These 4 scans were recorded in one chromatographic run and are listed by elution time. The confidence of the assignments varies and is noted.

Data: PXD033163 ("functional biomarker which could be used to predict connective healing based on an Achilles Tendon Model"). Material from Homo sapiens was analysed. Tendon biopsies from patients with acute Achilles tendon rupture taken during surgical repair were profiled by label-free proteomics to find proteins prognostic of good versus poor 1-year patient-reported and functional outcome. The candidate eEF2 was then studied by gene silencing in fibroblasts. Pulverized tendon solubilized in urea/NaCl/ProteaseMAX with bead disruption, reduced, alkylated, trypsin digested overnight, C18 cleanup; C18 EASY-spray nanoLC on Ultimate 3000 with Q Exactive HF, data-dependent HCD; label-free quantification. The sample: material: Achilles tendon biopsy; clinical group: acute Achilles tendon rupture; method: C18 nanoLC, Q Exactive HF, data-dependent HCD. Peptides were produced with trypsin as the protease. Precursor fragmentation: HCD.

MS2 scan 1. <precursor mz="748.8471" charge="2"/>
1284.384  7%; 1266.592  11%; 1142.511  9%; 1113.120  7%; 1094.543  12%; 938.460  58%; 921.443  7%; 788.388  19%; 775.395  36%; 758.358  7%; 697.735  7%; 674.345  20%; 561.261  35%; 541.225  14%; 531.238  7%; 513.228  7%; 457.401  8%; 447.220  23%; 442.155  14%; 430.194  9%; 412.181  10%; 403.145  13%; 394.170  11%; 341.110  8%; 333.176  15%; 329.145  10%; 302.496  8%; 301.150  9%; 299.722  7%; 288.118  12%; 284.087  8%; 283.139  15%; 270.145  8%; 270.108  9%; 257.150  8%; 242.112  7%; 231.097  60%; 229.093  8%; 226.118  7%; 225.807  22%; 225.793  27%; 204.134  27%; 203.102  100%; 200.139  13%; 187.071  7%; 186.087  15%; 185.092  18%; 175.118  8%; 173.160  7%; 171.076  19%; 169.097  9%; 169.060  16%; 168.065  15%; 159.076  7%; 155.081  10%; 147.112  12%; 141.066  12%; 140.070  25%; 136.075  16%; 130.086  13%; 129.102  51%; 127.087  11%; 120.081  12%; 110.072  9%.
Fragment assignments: 147.112 [y1]; 333.176 [y2]; 447.220 [y3]; 561.261 [y4]; 674.345 [y5]; 775.395 [y6]; 938.460 [y7]; 1094.543 [y9]; 1266.592 [y11]; 231.097 [b2]; 288.118 [b3]; 403.145 [b4]; 129.102 [y1-H2O]; 130.086 [y1-NH3]; 430.194 [y3-NH3]; 270.108 [b3-H2O]; 442.155 [b5-H2O]; 541.225 [b6-H2O]; 203.102 [a2]; 159.076 [int(EG-CO)]; 169.060 [int(EG-H2O)]; 187.071 [int(EG)]; 229.093 [int(NN)]; 329.145 [int(GDGV)]; 136.075 [immonium Y]
Candidate: TEGDGVYTLNNE[+57.0215]K (more likely than not)

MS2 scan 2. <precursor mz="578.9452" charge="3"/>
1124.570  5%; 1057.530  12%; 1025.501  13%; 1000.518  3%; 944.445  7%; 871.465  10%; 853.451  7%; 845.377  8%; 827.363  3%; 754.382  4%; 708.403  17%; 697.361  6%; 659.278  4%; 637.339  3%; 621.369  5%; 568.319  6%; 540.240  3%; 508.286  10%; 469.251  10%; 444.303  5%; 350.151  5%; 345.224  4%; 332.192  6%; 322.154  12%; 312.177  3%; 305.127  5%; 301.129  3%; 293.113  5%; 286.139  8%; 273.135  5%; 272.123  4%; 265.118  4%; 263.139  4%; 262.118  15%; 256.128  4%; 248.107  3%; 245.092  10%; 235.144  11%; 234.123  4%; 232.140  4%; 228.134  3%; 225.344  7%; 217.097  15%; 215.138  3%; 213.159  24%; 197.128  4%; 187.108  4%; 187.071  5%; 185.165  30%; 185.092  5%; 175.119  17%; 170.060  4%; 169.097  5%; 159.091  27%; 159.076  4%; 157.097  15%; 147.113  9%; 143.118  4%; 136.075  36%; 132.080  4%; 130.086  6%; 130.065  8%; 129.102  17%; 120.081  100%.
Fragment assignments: 147.113 [y1]; 332.192 [y3]; 469.251 [y4]; 568.319 [y5]; 697.361 [y6]; 853.451 [y8]; 1025.501 [y9]; 1124.570 [y10]; 262.118 [b2]; 129.102 [y1-H2O]; 130.086 [y1-NH3]; 245.092 [b2-NH3]; 234.123 [a2]; 157.097 [int(GV)]; 235.144 [int(YV-CO)]; 263.139 [int(YV)]; 272.123 [int(VD[+57.0215])]; 273.135 [int(NW-CO)]; 286.139 [int(GVE)]; 301.129 [int(NW)]; 322.154 [int(WY-CO)]; 350.151 [int(WY)]; 120.081 [immonium F]; 136.075 [immonium Y]; 159.091 [immonium W]
Candidate: FNWYVD[+57.0215]GVEVHNAK (about even); FNWYVDGVE[+57.0215]VHNAK (less likely)
These differ only in where the modification sits.

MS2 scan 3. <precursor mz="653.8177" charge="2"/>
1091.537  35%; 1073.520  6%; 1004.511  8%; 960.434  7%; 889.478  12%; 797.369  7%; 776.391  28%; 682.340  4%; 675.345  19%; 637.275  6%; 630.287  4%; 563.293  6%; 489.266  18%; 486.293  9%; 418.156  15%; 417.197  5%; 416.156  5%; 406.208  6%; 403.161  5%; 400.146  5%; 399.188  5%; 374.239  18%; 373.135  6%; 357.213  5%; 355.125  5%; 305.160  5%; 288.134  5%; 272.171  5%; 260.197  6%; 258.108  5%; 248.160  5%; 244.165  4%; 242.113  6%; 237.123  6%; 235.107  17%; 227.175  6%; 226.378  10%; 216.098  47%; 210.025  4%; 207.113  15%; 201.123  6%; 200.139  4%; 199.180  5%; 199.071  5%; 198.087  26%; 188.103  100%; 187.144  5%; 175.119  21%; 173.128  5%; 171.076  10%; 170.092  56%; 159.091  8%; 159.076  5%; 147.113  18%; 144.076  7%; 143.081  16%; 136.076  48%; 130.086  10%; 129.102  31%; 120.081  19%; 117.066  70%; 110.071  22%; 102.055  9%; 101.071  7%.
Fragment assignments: 147.113 [y1]; 260.197 [y2]; 374.239 [y3]; 489.266 [y4]; 675.345 [y5]; 776.391 [y6]; 889.478 [y7]; 1004.511 [y8]; 1091.537 [y9]; 216.098 [b2]; 418.156 [b4]; 129.102 [y1-H2O]; 130.086 [y1-NH3]; 357.213 [y3-NH3]; 1073.520 [y9-H2O]; 198.087 [b2-H2O]; 400.146 [b4-H2O]; 117.066 [a1]; 188.103 [a2]; 159.076 [int(AS)]; 288.134 [int(TW)]; 403.161 [int(TWD)]; 416.156 [int(WDN)]; 417.197 [int(SDLT)]; 159.091 [immonium W]
Candidate: [+57.0215]-SASDLTWDNLK (about even)

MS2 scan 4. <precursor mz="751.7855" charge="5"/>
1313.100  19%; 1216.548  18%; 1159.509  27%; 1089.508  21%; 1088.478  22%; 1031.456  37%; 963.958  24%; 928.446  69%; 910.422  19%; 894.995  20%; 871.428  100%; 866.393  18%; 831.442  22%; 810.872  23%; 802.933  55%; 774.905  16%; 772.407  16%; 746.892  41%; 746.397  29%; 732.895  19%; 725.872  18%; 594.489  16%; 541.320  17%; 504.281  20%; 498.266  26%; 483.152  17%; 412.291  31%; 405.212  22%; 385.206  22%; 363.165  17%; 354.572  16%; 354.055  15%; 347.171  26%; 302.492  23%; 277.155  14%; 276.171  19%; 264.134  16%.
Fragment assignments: 498.266 [y4]; 928.446 [y7]; 1088.478 [y8]; 1216.548 [y9]; 810.872 [y12++]; 910.422 [y14++]; 276.171 [b2]; 504.281 [b4]; 746.397 [b13++]; 802.933 [b14++]; 894.995 [b16++]; 866.393 [y13-NH3++]; 347.171 [int(FAQ)]; 363.165 [int(AQY)]; 405.212 [int(QYL)]; 412.291 [int(KALV)]; 746.892 [b13++ iso1]
Candidate: FKDLGEENFKALVLIAFAQYLQQC[+57.0215]PFE[+57.0215]DHVK (less likely); FKDLGEENFKALVLIAFAQYLQQC[+57.0215]PFEDH[+57.0215]VK (less likely)
These differ only in where the modification sits.